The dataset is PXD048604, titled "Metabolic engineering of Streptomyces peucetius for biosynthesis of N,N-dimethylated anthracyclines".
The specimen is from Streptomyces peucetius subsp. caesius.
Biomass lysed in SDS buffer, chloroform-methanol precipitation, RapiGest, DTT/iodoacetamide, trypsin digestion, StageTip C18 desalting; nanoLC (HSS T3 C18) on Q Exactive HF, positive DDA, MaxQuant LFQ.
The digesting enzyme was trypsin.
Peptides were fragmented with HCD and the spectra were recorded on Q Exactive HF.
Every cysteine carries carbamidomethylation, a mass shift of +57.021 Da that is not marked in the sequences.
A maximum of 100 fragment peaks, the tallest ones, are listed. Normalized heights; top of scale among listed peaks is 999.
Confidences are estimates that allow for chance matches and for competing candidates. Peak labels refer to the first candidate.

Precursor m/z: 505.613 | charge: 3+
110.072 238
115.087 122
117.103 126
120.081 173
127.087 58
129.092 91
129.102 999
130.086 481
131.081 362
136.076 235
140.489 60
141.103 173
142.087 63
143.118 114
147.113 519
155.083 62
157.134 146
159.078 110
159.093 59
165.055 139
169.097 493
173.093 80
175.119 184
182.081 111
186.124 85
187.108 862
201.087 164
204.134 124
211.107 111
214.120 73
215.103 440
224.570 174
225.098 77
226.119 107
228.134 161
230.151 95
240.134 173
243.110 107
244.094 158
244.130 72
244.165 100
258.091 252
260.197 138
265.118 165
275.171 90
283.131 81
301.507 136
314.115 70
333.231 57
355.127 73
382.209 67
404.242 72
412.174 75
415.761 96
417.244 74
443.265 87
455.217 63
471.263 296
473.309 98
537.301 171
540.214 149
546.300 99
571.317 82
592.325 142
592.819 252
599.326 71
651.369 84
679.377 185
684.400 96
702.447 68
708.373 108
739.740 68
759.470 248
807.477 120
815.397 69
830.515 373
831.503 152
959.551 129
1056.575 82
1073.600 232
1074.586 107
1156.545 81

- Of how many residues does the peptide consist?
  14 residues.

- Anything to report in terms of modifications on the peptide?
  No modification to report.

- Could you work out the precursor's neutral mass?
  The expression (m/z − 1.00728) × 3 evaluates to 1513.817 Da.

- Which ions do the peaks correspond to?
  129.102,y1-H2O
130.086,y1-NH3
147.113,y1
187.108,a2
215.103,b2
260.197,y2
415.761,y8^2
443.265,int TKNV
473.309,y4
537.301,y10^2
592.325,y11-H2O^2
592.819,y11-NH3^2
702.447,y6
708.373,y13^2
759.470,y7
830.515,y8
959.551,y9
1056.575,y10-NH3
1073.600,y10
1156.545,b11

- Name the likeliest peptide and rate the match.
  - VDVQNEAGTKNVIK - 99%

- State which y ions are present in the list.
  y1, y2, y4, y6, y7, y8, y9, y10 and y13.

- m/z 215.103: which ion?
  The ion observed at m/z 215.103 is b2. It represents the first 2 residues (VD), charge 1+.